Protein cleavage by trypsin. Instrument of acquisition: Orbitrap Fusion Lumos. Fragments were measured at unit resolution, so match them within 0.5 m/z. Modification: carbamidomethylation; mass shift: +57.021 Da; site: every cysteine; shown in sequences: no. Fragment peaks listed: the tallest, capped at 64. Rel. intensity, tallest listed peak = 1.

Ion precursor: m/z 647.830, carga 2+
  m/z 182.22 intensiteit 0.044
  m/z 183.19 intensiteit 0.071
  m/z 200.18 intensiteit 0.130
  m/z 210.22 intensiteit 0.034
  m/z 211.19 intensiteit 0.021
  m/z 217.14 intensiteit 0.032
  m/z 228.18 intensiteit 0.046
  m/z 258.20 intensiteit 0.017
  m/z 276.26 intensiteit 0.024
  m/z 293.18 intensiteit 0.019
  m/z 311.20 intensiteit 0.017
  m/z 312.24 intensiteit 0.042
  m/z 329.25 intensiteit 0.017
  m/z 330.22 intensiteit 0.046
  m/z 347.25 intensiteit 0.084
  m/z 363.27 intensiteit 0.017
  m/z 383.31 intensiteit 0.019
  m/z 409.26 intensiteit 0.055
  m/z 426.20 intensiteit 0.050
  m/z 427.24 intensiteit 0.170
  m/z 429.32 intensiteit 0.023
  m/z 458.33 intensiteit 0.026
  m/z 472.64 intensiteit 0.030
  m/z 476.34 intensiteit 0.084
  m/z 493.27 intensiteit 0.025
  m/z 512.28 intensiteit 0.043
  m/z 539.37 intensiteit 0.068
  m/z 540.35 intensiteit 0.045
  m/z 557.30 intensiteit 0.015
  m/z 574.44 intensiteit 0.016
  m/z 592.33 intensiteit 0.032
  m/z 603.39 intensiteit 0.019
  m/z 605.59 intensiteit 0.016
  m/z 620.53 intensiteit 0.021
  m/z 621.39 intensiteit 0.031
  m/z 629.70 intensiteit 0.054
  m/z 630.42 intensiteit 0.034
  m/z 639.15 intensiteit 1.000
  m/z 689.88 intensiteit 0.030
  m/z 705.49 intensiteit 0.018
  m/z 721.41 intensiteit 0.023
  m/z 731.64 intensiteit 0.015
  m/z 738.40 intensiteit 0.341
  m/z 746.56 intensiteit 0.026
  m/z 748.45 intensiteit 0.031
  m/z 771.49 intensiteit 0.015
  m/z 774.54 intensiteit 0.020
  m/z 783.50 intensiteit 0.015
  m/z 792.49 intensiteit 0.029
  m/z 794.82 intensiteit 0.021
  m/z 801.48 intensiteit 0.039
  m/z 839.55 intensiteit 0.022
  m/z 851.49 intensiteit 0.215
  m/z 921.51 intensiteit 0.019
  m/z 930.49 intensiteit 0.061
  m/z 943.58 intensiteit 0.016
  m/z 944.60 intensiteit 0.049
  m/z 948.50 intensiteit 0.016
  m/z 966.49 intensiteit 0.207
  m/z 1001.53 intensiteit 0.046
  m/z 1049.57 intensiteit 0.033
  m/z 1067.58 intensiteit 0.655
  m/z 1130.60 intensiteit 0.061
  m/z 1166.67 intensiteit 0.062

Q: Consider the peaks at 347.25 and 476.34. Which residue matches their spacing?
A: The two peaks differ by 129.09; this matches glutamate (E), residue mass 129.04.

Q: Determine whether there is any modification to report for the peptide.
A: No.

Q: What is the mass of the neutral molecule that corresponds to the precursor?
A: 1293.645 Da, which is the difference m/z − 1.00728 multiplied by 2.

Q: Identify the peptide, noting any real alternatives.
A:
  QVTDLVYEAEK (confidence 99%)

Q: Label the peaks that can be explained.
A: 639.15 = precursor-H2O++, 1067.58 = y9, 738.40 = y6, 851.49 = y7, 966.49 = y8, 427.24 = b4-NH3, 200.18 = a2, 347.25 = y3, 476.34 = y4, 539.37 = b5-H2O, 1166.67 = y10, 930.49 = b8-H2O, 1130.60 = b10-H2O, 426.20 = b4-H2O, 330.22 = y3-NH3, 1001.53 = b9-H2O, 228.18 = b2, 312.24 = b3-NH3, 801.48 = b7-H2O, 210.22 = b2-H2O, 1049.57 = y9-H2O, 621.39 = y5-H2O, 458.33 = y4-H2O, 276.26 = y2, 721.41 = y6-NH3, 311.20 = b3-H2O, 557.30 = b5

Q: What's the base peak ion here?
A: That peak, m/z 639.15, is precursor-H2O++: the whole peptide after loss of water.

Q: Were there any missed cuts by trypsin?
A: Count: 0.

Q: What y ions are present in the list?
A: y2, y3, y4, y6, y7, y8, y9 and y10.